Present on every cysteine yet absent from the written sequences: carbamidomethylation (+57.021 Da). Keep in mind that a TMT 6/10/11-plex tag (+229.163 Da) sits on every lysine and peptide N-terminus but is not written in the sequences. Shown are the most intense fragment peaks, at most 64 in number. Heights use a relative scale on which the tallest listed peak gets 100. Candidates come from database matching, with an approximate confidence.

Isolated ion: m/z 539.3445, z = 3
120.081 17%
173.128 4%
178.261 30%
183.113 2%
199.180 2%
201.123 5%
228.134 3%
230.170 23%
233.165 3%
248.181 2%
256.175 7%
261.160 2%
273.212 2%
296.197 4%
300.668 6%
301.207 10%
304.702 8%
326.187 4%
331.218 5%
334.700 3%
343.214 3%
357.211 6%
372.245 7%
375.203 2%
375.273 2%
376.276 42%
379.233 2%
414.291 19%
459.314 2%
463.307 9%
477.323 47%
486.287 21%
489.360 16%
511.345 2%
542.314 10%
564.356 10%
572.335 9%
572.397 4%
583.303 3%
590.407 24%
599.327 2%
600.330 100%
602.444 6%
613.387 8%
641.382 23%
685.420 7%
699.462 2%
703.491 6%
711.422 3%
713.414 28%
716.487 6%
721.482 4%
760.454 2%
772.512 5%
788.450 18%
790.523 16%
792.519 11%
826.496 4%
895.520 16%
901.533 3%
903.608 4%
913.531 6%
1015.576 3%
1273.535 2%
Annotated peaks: {"y1+": 376.28, "y2+": 477.32, "y3+": 590.41, "y4+": 703.49, "y5+": 790.52, "y6+": 903.61, "b1+": 301.21, "b2+": 372.25, "b3+": 486.29, "b4+": 600.33, "b5+": 713.41, "b6+": 826.50, "b7+": 913.53, "y2-H2O+": 459.31, "y3-H2O+": 572.40, "y5-H2O+": 772.51, "b4-NH3+": 583.30, "b7-H2O+": 895.52, "a1+": 273.21, "a4+": 572.34, "a5+": 685.42, "internal LS-CO": 173.13, "internal LS-H2O": 183.11, "internal LS": 201.12, "internal NI": 228.13, "intact tag": 230.17}
Sequence: AANNILSLLTK
Match confidence: 99%
Calculated monoisotopic mass: 1615.0074 Da
Explained intensity: 60%
Bonds covered: 10 of 10
Measured neutral mass: 1615.012 Da
Order taken from the database: none

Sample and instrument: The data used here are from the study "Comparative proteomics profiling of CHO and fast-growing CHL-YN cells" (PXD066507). Taxon: Cricetulus griseus. Recorded for this sample: tmt channels: CHO-K1-IgG cells, CHL-YN-IgG cells, lung tissue (triplicates); fraction: 23. The protease here was trypsin. Run on Orbitrap Fusion Lumos, fragmented with HCD.